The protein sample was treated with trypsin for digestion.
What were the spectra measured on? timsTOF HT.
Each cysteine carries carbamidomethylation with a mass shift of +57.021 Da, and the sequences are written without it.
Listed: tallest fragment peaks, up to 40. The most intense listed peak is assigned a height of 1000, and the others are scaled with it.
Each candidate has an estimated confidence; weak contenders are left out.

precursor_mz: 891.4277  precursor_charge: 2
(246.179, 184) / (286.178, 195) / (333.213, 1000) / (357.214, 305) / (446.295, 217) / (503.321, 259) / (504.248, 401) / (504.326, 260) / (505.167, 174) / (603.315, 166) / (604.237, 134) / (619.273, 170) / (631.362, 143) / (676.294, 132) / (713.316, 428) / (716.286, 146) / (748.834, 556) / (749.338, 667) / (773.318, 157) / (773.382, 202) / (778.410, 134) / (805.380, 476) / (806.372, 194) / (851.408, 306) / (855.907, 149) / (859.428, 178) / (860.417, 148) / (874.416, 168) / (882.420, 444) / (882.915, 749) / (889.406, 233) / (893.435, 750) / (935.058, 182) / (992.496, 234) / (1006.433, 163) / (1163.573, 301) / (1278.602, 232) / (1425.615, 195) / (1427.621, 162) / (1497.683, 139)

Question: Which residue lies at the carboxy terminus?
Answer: Lysine, symbol K.

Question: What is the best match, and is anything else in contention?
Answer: ATLAM[Oxidation]DGNVDM[Oxidation]QGLSVK
Confidence in the match: 0.99

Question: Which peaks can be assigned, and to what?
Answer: 246.179: y2 | 286.178: b3 | 333.213: y3 | 357.214: b4 | 446.295: y4 | 503.321: y5 | 504.248: b5 | 619.273: b6 | 676.294: b7 | 713.316: y13++ | 748.834: y14++ | 749.338: y14++ M+1 | 773.318: b8-NH3 | 773.382: y15-CH4SO++ | 778.410: y7 | 805.380: y15++ | 855.907: y16++ | 859.428: parent-CH4SO++ | 882.420: parent-H2O++ | 882.915: parent-NH3++ | 889.406: b9 | 893.435: y8 | 992.496: y9 | 1163.573: y11 | 1278.602: y12 | 1425.615: y13

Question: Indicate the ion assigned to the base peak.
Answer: The peak at m/z 333.213 is the ion y3, which here means the last 3 residues (SVK), charge 1+.

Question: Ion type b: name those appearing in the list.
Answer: b3, b4, b5, b6, b7 and b9.

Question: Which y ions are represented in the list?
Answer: y2, y3, y4, y5, y7, y8, y9, y11, y12, y13, y14, y15 and y16.

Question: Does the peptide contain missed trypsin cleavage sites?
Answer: No.